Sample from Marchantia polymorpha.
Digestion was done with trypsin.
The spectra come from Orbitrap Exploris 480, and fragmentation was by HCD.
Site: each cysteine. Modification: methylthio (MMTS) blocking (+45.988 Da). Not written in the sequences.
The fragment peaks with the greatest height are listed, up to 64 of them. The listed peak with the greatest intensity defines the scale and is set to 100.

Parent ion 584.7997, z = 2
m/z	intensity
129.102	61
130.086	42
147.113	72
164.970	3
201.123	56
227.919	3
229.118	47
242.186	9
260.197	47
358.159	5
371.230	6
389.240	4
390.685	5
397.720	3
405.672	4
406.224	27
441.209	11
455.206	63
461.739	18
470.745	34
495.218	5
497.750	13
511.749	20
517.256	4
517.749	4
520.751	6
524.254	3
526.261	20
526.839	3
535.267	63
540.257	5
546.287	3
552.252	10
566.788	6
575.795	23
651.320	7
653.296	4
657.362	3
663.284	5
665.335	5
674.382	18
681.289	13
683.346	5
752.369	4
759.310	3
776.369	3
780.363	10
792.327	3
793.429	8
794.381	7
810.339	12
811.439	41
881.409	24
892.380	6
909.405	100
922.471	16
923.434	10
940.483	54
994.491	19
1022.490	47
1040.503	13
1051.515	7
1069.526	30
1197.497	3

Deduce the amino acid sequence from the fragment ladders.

Precursor m/z 584.7997, charge 2+, neutral mass 1167.585 Da.

For the y series, read from the C-terminus and start from water plus a proton (19.018):
y1 147.113: +128.095 = K
y2 260.197: +113.084 = L/I
y3 389.240: +129.043 = E
y5 674.382: +285.142 = tentatively E + R, or V + W, order unknown
y6 811.439: +137.057 = H
y7 940.483: +129.044 = E
y8 1069.526: +129.043 = E
Gap from the last y ion to MH+: 99.07 = V

b series, read from the N-terminus, starting from a proton (1.007):
b2 229.118: +228.111 = tentatively D + L/I, or E + V, or M + P, order unknown
b3 358.159: +129.041 = E
b4 495.218: +137.059 = H
b5 651.320: +156.102 = R
b6 780.363: +129.043 = E
b7 909.405: +129.042 = E
b8 1022.490: +113.085 = L/I
Last b ion to whole peptide (MH+, less water): 128.09 = K

VEEHREELK matches; calculated mass 1167.588 Da. Telling L from I takes more than these masses.

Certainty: firm, 99%
Labelled peaks: y1 147.11; y2 260.20; y3 389.24; y5 674.38; y6 811.44; y6++ 406.22; y7 940.48; y7++ 470.75; y8 1069.53; y8++ 535.27; b2 229.12; b3 358.16; b4 495.22; b5 651.32; b6 780.36; b6++ 390.69; b7 909.41; b7++ 455.21; b8 1022.49; b8++ 511.75; y1-H2O 129.10; y1-NH3 130.09; y2-H2O 242.19; y3-H2O 371.23; y5-NH3 657.36; y6-H2O 793.43; y7-H2O 922.47; y7-H2O++ 461.74; y8-H2O 1051.52; y8-H2O++ 526.26; b7-NH3 892.38; a2 201.12; a6 752.37; a7 881.41; a8 994.49; p-H2O++ 575.80; internal-EEHR 552.25